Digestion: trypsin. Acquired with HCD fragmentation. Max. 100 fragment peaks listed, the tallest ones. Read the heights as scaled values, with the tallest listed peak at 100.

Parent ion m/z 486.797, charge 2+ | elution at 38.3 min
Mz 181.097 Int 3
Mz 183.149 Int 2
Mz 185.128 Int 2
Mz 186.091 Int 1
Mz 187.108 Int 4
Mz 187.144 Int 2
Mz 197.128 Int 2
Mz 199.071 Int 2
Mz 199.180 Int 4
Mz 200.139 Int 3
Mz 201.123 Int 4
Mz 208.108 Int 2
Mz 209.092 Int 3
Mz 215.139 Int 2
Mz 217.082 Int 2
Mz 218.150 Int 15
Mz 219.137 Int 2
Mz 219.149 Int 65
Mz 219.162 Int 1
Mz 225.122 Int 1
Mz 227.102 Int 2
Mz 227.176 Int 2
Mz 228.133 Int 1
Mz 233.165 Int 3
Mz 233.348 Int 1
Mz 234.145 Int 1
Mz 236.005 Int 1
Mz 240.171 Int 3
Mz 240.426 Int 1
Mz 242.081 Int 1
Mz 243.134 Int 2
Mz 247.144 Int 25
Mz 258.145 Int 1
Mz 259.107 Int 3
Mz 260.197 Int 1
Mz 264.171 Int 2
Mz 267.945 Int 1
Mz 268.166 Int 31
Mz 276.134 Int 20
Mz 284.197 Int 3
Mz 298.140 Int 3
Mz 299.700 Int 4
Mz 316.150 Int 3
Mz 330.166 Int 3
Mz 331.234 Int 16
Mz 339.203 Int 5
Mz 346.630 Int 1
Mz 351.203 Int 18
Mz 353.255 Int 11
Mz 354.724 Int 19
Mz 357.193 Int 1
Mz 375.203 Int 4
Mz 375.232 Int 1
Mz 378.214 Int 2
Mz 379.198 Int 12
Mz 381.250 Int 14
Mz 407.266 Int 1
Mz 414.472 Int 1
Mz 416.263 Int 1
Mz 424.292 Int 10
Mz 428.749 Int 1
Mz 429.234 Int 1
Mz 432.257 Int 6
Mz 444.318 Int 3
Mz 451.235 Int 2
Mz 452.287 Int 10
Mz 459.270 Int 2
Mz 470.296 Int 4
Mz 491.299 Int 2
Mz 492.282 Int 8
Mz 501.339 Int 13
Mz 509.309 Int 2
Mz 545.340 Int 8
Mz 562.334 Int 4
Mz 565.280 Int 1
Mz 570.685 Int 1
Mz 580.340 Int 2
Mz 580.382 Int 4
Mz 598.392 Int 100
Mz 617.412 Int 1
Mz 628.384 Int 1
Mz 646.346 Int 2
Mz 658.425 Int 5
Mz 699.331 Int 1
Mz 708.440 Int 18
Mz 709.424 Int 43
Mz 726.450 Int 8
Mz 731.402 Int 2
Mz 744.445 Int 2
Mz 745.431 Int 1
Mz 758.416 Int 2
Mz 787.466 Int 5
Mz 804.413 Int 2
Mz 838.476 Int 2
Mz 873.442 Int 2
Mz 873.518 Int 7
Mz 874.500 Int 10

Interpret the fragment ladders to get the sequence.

Given a precursor m/z of 486.797 and a charge of 2+, the neutral mass equals 971.579 Da.

y series from the C-terminal end, starting value H2O + H+ (19.018):
y2 218.150: +199.132 = a gap, perhaps A + K
y3 331.234: +113.084 = L/I
y4 444.318: +113.084 = L/I
y5 501.339: +57.021 = G
y6 598.392: +97.053 = P
y7 726.450: +128.058 = Q
y8 873.518: +147.068 = F
Remainder from the last y ion to MH+: 99.07 = V

Stepping through the b ions from the N-terminus, beginning from a proton (1.007):
b2 247.144: +246.137 = a gap, perhaps F + V
b3 375.203: +128.059 = Q

The steps fix VFQPGLL[199.132 Da], where a mass stands for residues that they leave open. Each L may be isoleucine.

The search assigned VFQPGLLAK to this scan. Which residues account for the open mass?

199.132 = AK (calculated 199.132)
Calculated mass 971.580 Da; observed 971.579 Da.

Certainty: very high, 99%
Assigned peaks: LA internal at 185.128; LL-CO internal at 199.180; y2-H2O at 200.139; y2-NH3 at 201.123; y2 at 218.150; a2 at 219.149; LL internal at 227.176; b2 at 247.144; PGL internal at 268.166; FQ internal at 276.134; GLL internal at 284.197; y6^2 at 299.700; y3 at 331.234; b3-H2O at 357.193; b3 at 375.203; PGLL internal at 381.250; y8-NH3^2 at 428.749; y4 at 444.318; PGLLA internal at 452.287; y5 at 501.339; y6 at 598.392; y7-NH3 at 709.424; y7 at 726.450; y8 at 873.518